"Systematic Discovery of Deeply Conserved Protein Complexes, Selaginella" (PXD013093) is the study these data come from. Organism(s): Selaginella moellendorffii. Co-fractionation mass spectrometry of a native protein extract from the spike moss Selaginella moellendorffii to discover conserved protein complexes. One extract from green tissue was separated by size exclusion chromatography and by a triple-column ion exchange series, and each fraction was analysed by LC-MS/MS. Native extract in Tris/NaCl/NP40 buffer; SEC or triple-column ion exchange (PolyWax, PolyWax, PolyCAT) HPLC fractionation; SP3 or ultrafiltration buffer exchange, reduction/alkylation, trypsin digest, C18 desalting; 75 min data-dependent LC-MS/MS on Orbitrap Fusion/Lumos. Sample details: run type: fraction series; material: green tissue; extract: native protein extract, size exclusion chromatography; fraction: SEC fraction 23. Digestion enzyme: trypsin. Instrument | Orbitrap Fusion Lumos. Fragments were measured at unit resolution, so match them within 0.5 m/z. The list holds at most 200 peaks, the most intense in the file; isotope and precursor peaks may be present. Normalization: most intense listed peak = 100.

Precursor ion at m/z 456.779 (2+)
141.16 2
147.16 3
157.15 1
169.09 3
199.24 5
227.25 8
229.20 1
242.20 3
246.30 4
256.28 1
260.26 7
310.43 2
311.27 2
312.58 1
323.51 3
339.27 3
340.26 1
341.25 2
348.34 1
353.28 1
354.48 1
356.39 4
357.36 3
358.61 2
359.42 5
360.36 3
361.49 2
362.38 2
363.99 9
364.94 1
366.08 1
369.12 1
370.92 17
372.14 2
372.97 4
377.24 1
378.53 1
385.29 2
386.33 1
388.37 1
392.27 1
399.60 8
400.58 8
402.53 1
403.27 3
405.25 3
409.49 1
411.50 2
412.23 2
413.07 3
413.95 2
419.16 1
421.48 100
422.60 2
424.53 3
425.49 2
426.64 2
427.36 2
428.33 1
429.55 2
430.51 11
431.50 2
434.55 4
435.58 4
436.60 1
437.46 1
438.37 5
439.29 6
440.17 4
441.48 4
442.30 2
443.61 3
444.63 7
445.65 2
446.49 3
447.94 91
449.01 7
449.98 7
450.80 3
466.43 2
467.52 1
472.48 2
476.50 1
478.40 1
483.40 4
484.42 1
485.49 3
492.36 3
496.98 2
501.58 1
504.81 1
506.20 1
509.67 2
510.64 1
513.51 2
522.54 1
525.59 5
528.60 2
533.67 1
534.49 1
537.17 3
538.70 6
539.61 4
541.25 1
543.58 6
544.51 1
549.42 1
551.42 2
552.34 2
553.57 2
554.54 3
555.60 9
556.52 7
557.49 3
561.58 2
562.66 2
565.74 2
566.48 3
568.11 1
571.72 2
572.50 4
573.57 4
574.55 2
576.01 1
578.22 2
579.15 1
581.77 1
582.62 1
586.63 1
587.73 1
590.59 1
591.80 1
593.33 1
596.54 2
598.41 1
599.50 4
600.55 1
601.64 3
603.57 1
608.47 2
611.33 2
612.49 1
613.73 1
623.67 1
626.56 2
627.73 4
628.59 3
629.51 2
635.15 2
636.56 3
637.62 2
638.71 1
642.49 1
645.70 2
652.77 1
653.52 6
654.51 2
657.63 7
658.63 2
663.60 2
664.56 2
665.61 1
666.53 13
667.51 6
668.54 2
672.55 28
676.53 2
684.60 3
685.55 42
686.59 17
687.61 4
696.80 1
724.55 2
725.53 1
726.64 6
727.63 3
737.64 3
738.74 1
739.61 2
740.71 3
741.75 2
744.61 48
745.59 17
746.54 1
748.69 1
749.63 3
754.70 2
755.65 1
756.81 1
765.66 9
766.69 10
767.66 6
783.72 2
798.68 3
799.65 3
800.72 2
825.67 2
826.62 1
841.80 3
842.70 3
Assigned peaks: y2 = 260.26, y3 = 359.42, y4 = 430.51, y5 = 543.58, y6 = 657.63, y7 = 744.61, y8^2 = 421.48, b5 = 483.40, b6 = 554.54, b7 = 653.52, b8 = 766.69, y7-18 = 726.64, y7-18^2 = 363.99, b5-17 = 466.43, p-18^2 = 447.94, y4+i = 431.50, b5+i = 484.42, y5+i = 544.51, b7+i = 654.51, y6+i = 658.63, y7+i = 745.59, b8+i = 767.66
Top hit: APSNIAVIK, probability 99%
Modifications: none
Chemical formula: C41H73N11O12
Calculated monoisotopic mass: 911.5440 Da
Explained intensity: 39%
Bonds covered: 8 of 8
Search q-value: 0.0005
Precursor neutral mass: 911.543 Da
Order not fixed by the main ion series: none